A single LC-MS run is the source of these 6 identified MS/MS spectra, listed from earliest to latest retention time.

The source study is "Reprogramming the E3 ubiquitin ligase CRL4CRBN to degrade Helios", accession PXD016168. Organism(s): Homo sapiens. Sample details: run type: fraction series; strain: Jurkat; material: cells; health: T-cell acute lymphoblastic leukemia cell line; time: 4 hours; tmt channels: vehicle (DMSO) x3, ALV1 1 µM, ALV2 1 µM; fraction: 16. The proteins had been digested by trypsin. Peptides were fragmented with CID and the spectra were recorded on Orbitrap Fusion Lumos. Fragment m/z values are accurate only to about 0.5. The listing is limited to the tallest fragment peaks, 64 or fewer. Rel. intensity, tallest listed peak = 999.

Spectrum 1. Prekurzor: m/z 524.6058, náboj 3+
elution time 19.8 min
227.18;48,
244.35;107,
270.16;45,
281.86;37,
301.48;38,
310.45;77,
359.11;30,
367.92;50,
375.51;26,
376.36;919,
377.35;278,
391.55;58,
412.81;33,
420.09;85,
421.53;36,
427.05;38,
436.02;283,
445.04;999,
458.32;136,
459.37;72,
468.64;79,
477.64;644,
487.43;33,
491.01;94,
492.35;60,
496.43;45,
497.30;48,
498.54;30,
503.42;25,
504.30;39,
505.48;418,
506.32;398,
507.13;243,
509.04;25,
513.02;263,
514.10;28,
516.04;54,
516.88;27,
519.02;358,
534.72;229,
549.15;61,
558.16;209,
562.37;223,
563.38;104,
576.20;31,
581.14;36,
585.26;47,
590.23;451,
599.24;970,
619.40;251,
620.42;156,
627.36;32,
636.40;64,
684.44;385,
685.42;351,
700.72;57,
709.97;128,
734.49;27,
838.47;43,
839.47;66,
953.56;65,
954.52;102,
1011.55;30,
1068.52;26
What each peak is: 376.36 [y1+ +K[+229.1629]] | 505.48 [y2+ +E] | 562.37 [y3+ +G] | 281.86 [y3++] | 619.40 [y4+ +G] | 734.49 [y5+ +D] | 445.04 [y7++ +PG] | 558.16 [y9++ +PE] | 458.32 [b4+] | 684.44 [b6+ +PE] | 838.47 [b8+ +PG] | 420.09 [b8++] | 953.56 [b9+ +D] | 477.64 [b9++] | 534.72 [b11++ +GG] | 599.24 [b12++ +E] | 487.43 [y2-H2O+] | 436.02 [y7-H2O++] | 519.02 [precursor-H2O+++] | 377.35 [y1+ iso1] | 563.38 [y3+ iso1]
Possible sequences:
1. GPFRPEPGDGGEK[+229.1629] (confident, 99%)
Molecular formula: C66[13C]4H107N18[15N]O22
Precursor error: +0.8 ppm
Cleavages seen: 7 of 12
Source protein: YLP motif-containing protein 1 (YLPM1, P49750)
Location: 1167-1179
Precursor neutral mass: 1570.796 Da

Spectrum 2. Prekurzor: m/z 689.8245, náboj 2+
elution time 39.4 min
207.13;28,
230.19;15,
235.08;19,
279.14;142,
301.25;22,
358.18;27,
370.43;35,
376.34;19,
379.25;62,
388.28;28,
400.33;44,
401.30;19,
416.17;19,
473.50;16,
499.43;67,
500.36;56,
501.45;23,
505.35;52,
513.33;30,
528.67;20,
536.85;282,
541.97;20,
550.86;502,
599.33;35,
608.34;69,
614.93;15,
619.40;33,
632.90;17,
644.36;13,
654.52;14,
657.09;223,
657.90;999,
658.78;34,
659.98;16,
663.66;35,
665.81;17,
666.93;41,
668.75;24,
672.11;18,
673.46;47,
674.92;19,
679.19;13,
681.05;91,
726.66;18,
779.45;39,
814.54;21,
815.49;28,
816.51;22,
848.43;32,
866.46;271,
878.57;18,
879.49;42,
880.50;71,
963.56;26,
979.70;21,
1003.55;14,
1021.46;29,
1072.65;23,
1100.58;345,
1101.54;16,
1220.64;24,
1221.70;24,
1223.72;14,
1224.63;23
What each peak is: 279.14 [y2+ +PY] | 513.33 [y4+ +PH] | 1021.46 [y8+] | 358.18 [b1+ +[+229.1629]-Q] | 505.35 [b2+ +F] | 619.40 [b3+ +N] | 779.45 [b4+ +C[+57.0215]] | 866.46 [b5+ +S] | 963.56 [b6+ +P] | 1100.58 [b7+ +H] | 550.86 [b7++] | 848.43 [b5-H2O+] | 1072.65 [a7+] | 681.05 [precursor-H2O++] | 1101.54 [b7+ iso1]
Possible sequences:
1. [+229.1629]-QFNC[+57.0215]SPHPY (confident, 99%)
Molecular formula: C59[13C]4H88N15[15N]O17S
Precursor error: +0.4 ppm
Cleavages seen: 7 of 8
Precursor neutral mass: 1377.634 Da

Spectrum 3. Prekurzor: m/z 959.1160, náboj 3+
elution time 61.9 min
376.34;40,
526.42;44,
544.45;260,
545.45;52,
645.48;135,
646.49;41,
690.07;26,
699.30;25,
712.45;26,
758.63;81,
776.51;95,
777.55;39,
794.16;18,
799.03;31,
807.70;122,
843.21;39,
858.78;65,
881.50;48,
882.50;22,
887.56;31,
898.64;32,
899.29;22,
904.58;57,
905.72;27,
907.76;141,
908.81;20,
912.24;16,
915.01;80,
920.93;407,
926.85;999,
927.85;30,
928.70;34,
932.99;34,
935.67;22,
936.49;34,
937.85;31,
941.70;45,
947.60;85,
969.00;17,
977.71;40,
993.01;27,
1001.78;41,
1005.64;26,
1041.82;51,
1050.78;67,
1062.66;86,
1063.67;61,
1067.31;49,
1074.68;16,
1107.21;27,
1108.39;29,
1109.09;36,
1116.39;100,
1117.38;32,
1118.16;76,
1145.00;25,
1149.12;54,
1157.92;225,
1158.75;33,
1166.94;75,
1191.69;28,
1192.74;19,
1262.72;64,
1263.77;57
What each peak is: 376.34 [y1+ +K[+229.1629]] | 544.45 [y3+ +PA] | 645.48 [y4+ +T] | 776.51 [y5+ +M] | 904.58 [y6+ +Q] | 1005.64 [y7+ +T] | 1062.66 [y8+ +G] | 1191.69 [y9+ +E] | 1262.72 [y10+ +A] | 881.50 [b5+] | 807.70 [b12++] | 907.76 [b14++ +AE] | 1116.39 [b18++] | 712.45 [b4-H3PO4+] | 758.63 [b12-H3PO4++] | 794.16 [b13-H3PO4++] | 1001.78 [b17-H3PO4++] | 1067.31 [b18-H3PO4++] | 1157.92 [b19-H2O++ or b19-NH3++] | 926.85 [precursor-H3PO4+++] | 545.45 [y3+ iso1] | 646.49 [y4+ iso1] | 777.55 [y5+ iso1] | 882.50 [b5+ iso1] | 905.72 [y6+ iso1] | 1063.67 [y8+ iso1] | 1192.74 [y9+ iso1] | 1263.77 [y10+ iso1]
Possible sequences:
1. [+229.1629]-RAS[+79.9663]WASENGETDAEGTQMTPAK[+229.1629] (probable, 85%)
2. [+229.1629]-RASWAS[+79.9663]ENGETDAEGTQMTPAK[+229.1629] (unlikely, 10%)
The fragments leave the site open.
Molecular formula: C111[13C]8H190N31[15N]2O45PS
Precursor error: +0.0 ppm
Cleavages seen: 10 of 21
Source protein: General transcription factor 3C polypeptide 1 (GTF3C1, Q12789)
Location: 1863-1884
Precursor neutral mass: 2874.326 Da

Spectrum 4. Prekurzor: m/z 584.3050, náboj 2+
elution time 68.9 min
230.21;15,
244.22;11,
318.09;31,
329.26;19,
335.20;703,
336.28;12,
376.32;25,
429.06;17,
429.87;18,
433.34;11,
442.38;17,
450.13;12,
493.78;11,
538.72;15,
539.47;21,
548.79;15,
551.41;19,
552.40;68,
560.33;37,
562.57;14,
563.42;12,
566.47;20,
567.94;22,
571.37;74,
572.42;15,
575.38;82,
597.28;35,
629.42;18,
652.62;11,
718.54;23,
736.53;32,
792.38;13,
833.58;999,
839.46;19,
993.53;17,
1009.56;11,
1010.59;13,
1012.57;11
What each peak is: 335.20 [y2+ +C[+57.0215]R] | 597.28 [y4+ +FN[+0.9840]] | 571.37 [b3+ +[+229.1629]-VLE] | 718.54 [b4+ +F] | 833.58 [b5+ +N[+0.9840]] | 993.53 [b6+ +C[+57.0215]] | 318.09 [y2-NH3+] | 575.38 [precursor-H2O++] | 572.42 [b3+ iso1]
Possible sequences:
1. [+229.1629]-VLEFN[+0.9840]C[+57.0215]R (confident, 99%)
Molecular formula: C48[13C]4H83N12[15N]O15S
Precursor error: -0.2 ppm
Cleavages seen: 4 of 6
Source protein: Trifunctional purine biosynthetic protein adenosine-3 (GART, P22102)
Location: 286-292
Precursor neutral mass: 1166.595 Da

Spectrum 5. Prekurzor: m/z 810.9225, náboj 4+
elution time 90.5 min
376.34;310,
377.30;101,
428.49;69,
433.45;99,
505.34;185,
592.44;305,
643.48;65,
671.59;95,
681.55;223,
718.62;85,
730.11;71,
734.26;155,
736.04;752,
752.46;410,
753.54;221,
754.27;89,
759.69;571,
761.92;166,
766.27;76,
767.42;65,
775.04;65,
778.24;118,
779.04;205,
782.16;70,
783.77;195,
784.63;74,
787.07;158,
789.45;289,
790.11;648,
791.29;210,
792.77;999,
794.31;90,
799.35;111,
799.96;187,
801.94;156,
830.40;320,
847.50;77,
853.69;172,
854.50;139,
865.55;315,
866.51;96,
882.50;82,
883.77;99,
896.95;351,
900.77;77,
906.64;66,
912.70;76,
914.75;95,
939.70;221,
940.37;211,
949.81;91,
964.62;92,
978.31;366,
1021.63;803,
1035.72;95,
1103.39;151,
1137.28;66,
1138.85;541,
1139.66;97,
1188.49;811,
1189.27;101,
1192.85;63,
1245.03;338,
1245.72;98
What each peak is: 376.34 [y1+ +K[+229.1629]] | 505.34 [y2+ +E] | 592.44 [y3+ +S] | 752.46 [y4+ +C[+57.0215]] | 865.55 [y5+ +I] | 433.45 [y5++] | 964.62 [y6+ +V] | 1035.72 [y7+ +A] | 428.49 [b6++] | 671.59 [b11++] | 736.04 [b12++ +E] | 792.77 [b13++ +I] | 900.77 [b15++ +SE] | 1103.39 [b18++ +NQY] | 1138.85 [b19++ +A] | 1188.49 [b20++ +V] | 1245.03 [b21++ +I] | 847.50 [y5-H2O+] | 1021.63 [b17++ or b8-H2O+] | 377.30 [y1+ iso1] | 753.54 [y4+ iso1] | 866.51 [y5+ iso1]
Possible sequences:
1. [+229.1629]-RPVSVSPSSSQEISENQYAVIC[+57.0215]SEK[+229.1629] as its M+1 isotope (confident, 98%)
Molecular formula: C132[13C]8H229N35[15N]2O48S
Cleavages seen: 12 of 24
Source protein: Syntaxin-binding protein 5 (STXBP5, Q5T5C0)
Location: 897-921
Precursor neutral mass: 3239.661 Da (M+1 peak)

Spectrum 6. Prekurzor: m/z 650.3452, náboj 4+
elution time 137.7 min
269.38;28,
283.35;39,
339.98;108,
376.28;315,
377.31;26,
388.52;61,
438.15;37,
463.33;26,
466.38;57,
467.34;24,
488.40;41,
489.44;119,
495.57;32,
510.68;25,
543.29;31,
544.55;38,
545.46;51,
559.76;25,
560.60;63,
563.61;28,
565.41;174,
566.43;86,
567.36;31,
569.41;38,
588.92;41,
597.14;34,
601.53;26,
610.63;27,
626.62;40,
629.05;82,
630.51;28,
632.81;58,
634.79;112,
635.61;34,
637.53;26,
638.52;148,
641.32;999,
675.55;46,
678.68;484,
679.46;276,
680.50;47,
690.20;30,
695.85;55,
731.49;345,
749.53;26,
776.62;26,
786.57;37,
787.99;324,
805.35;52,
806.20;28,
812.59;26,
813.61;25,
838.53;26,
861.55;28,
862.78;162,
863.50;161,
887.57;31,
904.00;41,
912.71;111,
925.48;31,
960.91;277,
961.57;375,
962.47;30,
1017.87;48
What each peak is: 376.28 [y6++] | 588.92 [y10++] | 862.78 [y15++] | 960.91 [y17++ +PV] | 466.38 [b2+ +[+229.1629]-HV] | 565.41 [b3+ +V] | 339.98 [b4++ +L] | 678.68 [y18+++ or b4+] | 467.34 [b2+ iso1] | 566.43 [b3+ iso1]
Possible sequences:
1. [+229.1629]-HVVLPVDDDSDLNVVASFDRR as its M+1 isotope (probable, 95%)
Molecular formula: C110[13C]4H182N31[15N]O37
Cleavages seen: 6 of 20
Source protein: Retinoblastoma-binding protein 5 (RBBP5, Q15291)
Location: 142-162
Precursor neutral mass: 2597.352 Da (M+1 peak)